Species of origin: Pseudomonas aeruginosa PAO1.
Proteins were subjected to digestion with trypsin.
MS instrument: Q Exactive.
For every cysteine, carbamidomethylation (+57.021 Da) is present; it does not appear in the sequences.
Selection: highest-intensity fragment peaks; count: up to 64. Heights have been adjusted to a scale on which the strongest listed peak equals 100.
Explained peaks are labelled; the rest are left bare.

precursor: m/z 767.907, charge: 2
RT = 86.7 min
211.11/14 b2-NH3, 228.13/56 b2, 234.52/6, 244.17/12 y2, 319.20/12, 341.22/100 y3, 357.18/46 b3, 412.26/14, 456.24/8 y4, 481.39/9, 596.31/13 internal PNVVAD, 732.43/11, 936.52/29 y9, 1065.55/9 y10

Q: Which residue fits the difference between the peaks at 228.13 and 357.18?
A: Spacing 129.05 -> glutamate (E), residue mass 129.04.

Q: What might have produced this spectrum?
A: {"VQEIEPNVVADPPK": "firm, 99%"}